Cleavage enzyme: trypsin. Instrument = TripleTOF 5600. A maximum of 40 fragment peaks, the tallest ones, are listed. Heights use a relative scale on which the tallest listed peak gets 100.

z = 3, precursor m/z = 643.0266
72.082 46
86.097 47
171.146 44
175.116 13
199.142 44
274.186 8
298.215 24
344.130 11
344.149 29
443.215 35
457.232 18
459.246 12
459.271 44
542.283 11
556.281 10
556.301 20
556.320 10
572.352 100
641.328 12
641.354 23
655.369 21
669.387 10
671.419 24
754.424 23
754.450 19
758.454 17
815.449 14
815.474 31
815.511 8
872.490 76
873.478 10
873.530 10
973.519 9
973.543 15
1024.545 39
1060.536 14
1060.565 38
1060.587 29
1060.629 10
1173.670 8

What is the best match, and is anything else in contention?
{"VVVIDDLISTGGSVLNAVR": 0.99}

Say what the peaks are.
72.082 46 imm(V)
86.097 47 imm(L/I)
171.146 44 a2
175.116 13 y1
199.142 44 b2
274.186 8 y2
298.215 24 b3
344.130 11 unknown
344.149 29 int IDD
443.215 35 int VIDD
457.232 18 int IDDL
459.246 12 unknown
459.271 44 y4
542.283 11 unknown
556.281 10 unknown
556.301 20 unknown
556.320 10 unknown
572.352 100 y5
641.328 12 unknown
641.354 23 b6
655.369 21 unknown
669.387 10 unknown
671.419 24 y6
754.424 23 b7
754.450 19 unknown
758.454 17 y7
815.449 14 y16^2
815.474 31 y8
815.511 8 unknown
872.490 76 y9
873.478 10 y9+i
873.530 10 unknown
973.519 9 unknown
973.543 15 y10
1024.545 39 unknown
1060.536 14 unknown
1060.565 38 y11
1060.587 29 unknown
1060.629 10 unknown
1173.670 8 y12